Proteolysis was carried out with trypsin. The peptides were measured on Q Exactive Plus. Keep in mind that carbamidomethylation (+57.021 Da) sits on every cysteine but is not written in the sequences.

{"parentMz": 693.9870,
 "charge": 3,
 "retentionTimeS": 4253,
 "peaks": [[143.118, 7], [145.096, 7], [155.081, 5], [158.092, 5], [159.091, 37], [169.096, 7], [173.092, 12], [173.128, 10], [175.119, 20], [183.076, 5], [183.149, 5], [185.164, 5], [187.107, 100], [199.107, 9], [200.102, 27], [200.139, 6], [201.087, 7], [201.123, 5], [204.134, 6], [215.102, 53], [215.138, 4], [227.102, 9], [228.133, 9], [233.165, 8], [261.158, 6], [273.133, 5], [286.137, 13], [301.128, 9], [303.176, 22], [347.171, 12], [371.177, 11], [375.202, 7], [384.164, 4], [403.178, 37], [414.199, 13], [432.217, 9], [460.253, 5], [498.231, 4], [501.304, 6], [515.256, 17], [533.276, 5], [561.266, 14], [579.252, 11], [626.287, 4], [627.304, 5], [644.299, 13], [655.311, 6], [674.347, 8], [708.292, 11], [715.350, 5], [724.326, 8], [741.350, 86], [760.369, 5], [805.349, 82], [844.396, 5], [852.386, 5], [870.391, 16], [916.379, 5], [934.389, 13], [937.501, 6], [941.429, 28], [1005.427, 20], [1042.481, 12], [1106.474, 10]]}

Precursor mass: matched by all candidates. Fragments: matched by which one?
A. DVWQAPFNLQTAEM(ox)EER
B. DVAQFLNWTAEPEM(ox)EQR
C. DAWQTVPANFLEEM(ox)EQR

Answer: B
For the b and y ions, the match counts are 3 for A, 15 for B and 5 for C.

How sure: 99%
Ion assignments:
internal TA-CO	145.10
internal TA-H2O	155.08
y1-NH3	158.09
W immonium	159.09
internal TA	173.09
y1	175.12
internal AE-H2O	183.08
a2	187.11
internal EP-CO	199.11
internal AQ	200.10
internal LN-CO	200.14
internal AE	201.09
b2	215.10
internal EP	227.10
internal LN	228.13
internal FL-CO	233.17
internal FL	261.16
internal NW-CO	273.13
b3	286.14
internal NW	301.13
y2	303.18
internal AQF	347.17
y6-CH4SO++	371.18
internal FLN	375.20
y6++	403.18
b4	414.20
y3	432.22
internal AQFL	460.25
y4-CH4SO	515.26
b5	561.27
y4	579.25
y5-CH4SO	644.30
b6	674.35
y5	708.29
y6-CH4SO	741.35
y6	805.35
y7-CH4SO	870.39
y7-H2O	916.38
y7	934.39
y8-CH4SO	941.43
y8	1005.43
y9-CH4SO	1042.48
y9	1106.47